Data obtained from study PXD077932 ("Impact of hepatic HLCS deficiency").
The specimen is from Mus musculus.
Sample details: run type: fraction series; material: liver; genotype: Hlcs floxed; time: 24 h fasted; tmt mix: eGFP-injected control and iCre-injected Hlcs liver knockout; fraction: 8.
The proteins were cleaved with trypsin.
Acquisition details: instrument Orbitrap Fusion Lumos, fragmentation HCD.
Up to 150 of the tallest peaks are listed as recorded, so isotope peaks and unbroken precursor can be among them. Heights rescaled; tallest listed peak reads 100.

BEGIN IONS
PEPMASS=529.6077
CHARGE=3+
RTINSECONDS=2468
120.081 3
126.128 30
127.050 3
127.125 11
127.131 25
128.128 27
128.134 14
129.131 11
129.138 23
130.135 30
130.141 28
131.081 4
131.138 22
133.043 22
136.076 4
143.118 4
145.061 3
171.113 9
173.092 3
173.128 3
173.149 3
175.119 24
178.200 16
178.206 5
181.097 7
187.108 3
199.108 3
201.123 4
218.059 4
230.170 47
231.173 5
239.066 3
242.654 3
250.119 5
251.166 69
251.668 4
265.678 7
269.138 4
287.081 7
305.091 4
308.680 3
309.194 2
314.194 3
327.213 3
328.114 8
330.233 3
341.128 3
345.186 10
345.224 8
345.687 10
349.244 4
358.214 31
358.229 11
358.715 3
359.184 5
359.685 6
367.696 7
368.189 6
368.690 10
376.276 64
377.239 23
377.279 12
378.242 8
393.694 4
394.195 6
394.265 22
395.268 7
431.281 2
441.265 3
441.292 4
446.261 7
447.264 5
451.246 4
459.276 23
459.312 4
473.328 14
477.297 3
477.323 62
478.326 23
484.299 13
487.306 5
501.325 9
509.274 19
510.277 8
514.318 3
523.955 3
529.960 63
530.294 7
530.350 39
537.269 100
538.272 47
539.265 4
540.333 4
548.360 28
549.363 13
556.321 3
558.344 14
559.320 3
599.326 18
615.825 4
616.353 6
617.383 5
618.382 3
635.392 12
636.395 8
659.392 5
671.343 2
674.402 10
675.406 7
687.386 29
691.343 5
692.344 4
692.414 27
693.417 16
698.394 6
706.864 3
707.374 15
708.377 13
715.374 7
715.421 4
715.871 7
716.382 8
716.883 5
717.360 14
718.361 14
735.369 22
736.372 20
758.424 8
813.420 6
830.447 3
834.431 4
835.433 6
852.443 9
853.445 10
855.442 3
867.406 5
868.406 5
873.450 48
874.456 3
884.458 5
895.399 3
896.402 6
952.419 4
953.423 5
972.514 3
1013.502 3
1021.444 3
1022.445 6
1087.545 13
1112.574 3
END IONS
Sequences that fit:
* [+229.1629]-FC[+57.0215]PTC[+57.0215]GSATK[+229.1629] (99%)
PTMs: a TMT 6/10/11-plex tag on the N-terminus, carbamidomethylation on C2, carbamidomethylation on C5 and a TMT 6/10/11-plex tag on K10
Chemical formula: C62[13C]8H113N15[15N]2O20S2
Monoisotopic mass: 1585.7998 Da
Precursor error: +0.9 ppm
Share of listed intensity explained: 55%
Backbone bonds with an ion: 8 of 9
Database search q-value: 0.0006
Protein: NAD-capped RNA hydrolase NUDT12 (Nudt12, Q9DCN1)
Organism: Mus musculus
Measured neutral mass: 1585.801 Da
Stretches of unproven order: P3-T4
Annotation:
ion	m/z
imm F	120.08
tag reporter	126.13
tag reporter	127.13
tag reporter	127.13
tag reporter	128.13
tag reporter	128.13
tag reporter	129.13
tag reporter	129.14
tag reporter	130.14
tag reporter	130.14
tag reporter	131.14
imm C(cam)	133.04
intact tag	230.17
intact tag iso1	231.17
y3-H2O++	265.68
internal-C[+57.0215]GS-H2O	287.08
internal-C[+57.0215]GS	305.09
y4-H2O++	309.19
a1	349.24
y1	376.28
b1	377.24
y1 iso1	377.28
b1 iso1	378.24
y2-H2O	459.31
y2	477.32
y2 iso1	478.33
a2	509.27
a2 iso1	510.28
y3-H2O	530.35
b2	537.27
b2 iso1	538.27
y3	548.36
y3 iso1	549.36
y4-H2O	617.38
y4-H2O iso1	618.38
y4	635.39
y4 iso1	636.40
y5-H2O	674.40
y5-H2O iso1	675.41
y5	692.41
y5 iso1	693.42
a4	707.37
a4 iso1	708.38
b4-H2O	717.36
b4	735.37
b4 iso1	736.37
y6-H2O	834.43
y6	852.44
a5	867.41
a5 iso1	868.41
b5	895.40
b6	952.42
b7-H2O	1021.44